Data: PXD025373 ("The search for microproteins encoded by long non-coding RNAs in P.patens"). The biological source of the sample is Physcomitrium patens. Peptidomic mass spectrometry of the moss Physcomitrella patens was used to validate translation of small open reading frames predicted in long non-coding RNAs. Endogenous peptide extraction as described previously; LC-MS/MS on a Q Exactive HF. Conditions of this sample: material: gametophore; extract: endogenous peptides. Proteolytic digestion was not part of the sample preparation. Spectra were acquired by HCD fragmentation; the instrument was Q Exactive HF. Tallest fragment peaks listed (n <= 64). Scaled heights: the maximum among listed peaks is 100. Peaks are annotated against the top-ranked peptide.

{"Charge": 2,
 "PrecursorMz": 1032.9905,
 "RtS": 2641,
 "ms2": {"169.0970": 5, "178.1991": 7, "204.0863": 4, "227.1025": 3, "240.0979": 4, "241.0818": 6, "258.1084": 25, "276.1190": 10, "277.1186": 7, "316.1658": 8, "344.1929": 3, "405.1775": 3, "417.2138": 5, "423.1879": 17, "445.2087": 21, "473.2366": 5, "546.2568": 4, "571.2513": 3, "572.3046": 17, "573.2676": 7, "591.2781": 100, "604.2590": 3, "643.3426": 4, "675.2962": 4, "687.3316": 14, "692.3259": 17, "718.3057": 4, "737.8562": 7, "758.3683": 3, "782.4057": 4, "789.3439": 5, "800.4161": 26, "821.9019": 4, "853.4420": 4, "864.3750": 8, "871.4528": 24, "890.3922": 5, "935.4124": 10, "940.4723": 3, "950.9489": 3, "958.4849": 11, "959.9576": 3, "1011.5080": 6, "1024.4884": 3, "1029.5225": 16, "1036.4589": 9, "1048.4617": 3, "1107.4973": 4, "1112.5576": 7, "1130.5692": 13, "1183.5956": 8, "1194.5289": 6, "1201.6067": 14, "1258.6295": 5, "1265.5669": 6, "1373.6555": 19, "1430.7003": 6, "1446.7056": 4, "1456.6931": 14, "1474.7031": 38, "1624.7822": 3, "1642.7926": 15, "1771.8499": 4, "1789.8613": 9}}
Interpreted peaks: 276.1190 y2; 423.1879 y3; 591.2781 y5; 692.3259 y6; 864.3750 y8; 935.4124 y9; 1036.4589 y10; 1107.4973 y11; 1194.5289 y12; 1265.5669 y13; 344.1929 b4; 473.2366 b5; 572.3046 b6; 687.3316 b7; 800.4161 b8; 871.4528 b9; 958.4849 b10; 1029.5225 b11; 1130.5692 b12; 1201.6067 b13; 1258.6295 b14; 1373.6555 b15; 1474.7031 b16; 737.8562 b16(2+); 1642.7926 b18; 821.9019 b18(2+); 1789.8613 b19; 959.9576 b20(2+); 258.1084 y2-H2O; 405.1775 y3-H2O; 573.2676 y5-H2O; 675.2962 y6-NH3; 789.3439 y7-H2O; 782.4057 b8-H2O; 853.4420 b9-H2O; 940.4723 b10-H2O; 1011.5080 b11-H2O; 1112.5576 b12-H2O; 1183.5956 b13-H2O; 1456.6931 b16-H2O; 1624.7822 b18-H2O; 1771.8499 b19-H2O; 950.9489 b20-H2O(2+); 1446.7056 a16; 169.0970 PA internal; 277.1186 FE internal; 316.1658 PAF internal; 417.2138 TPAF internal; 445.2087 PAFE internal
Putative IDs:
- ASGKEVDIASATAGDTPAFEQ: 99%
Modified residues: none
Mass error: +0.8 ppm
Share of listed intensity explained: 90%
From protein: Uncharacterized protein (LOC112284879, A9SG80)
Species: Physcomitrium patens
Precursor neutral mass: 2063.966 Da
Order not shown by the fragments: A1-K4, P17-A18